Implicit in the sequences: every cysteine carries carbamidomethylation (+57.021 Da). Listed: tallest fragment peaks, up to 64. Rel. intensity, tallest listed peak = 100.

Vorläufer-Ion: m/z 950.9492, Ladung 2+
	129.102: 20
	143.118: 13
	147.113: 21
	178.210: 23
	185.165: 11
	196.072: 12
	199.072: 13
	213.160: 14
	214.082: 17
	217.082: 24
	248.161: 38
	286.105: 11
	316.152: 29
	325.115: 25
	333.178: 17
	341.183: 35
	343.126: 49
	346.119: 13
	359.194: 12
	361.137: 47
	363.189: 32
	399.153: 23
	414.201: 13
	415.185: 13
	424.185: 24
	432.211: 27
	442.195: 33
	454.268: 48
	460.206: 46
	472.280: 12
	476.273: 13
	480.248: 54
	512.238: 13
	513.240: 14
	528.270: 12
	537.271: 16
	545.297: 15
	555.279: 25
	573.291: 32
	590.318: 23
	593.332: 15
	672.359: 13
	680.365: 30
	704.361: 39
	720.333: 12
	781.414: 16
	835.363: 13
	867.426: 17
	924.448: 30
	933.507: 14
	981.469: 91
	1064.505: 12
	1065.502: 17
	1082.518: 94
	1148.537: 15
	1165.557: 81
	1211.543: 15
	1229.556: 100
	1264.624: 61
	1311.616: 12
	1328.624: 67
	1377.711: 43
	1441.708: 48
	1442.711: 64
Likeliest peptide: GSSEVLVM[Oxidation]TGGYNNLDTK - 0.99
Modifications: oxidation on M8; Calculated monoisotopic mass: 1899.8884 Da; Share of listed intensity explained: 70%; Backbone bonds with an ion: 14 of 17; Neutral mass: 1899.884 Da; Stretches of unproven order: G1-E4
Fragment matches:
	129.102: 20 [y1-18]
	143.118: 13 [?]
	147.113: 21 [y1]
	178.210: 23 [?]
	185.165: 11 [internal VL-28]
	196.072: 12 [?]
	199.072: 13 [internal SE-18]
	213.160: 14 [internal VL]
	214.082: 17 [b3-18]
	217.082: 24 [internal SE]
	248.161: 38 [y2]
	286.105: 11 [?]
	316.152: 29 [internal SEV]
	325.115: 25 [?]
	333.178: 17 [?]
	341.183: 35 [?]
	343.126: 49 [b4-18]
	346.119: 13 [?]
	359.194: 12 [?]
	361.137: 47 [b4]
	363.189: 32 [y3]
	399.153: 23 [?]
	414.201: 13 [?]
	415.185: 13 [?]
	424.185: 24 [?]
	432.211: 27 [a5]
	442.195: 33 [b5-18]
	454.268: 48 [?]
	460.206: 46 [b5]
	472.280: 12 [?]
	476.273: 13 [y4]
	480.248: 54 [?]
	512.238: 13 [?]
	513.240: 14 [?]
	528.270: 12 [?]
	537.271: 16 [?]
	545.297: 15 [a6]
	555.279: 25 [b6-18]
	573.291: 32 [b6]
	590.318: 23 [y5]
	593.332: 15 [?]
	672.359: 13 [b7]
	680.365: 30 [?]
	704.361: 39 [y6]
	720.333: 12 [?]
	781.414: 16 [?]
	835.363: 13 [?]
	867.426: 17 [y7]
	924.448: 30 [y8]
	933.507: 14 [?]
	981.469: 91 [y9]
	1064.505: 12 [y10-18]
	1065.502: 17 [?]
	1082.518: 94 [y10]
	1148.537: 15 [?]
	1165.557: 81 [y11-64]
	1211.543: 15 [y11-18]
	1229.556: 100 [y11]
	1264.624: 61 [y12-64]
	1311.616: 12 [?]
	1328.624: 67 [y12]
	1377.711: 43 [y13-64]
	1441.708: 48 [y13]
	1442.711: 64 [y13+i]

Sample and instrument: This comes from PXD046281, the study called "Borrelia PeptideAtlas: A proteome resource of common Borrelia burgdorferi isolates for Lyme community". Source species: Borreliella burgdorferi. Experimental condition: run type: fraction series; strain: B31-5A4; extract: total proteome, high pH reversed-phase fractionation; fraction: fraction 2.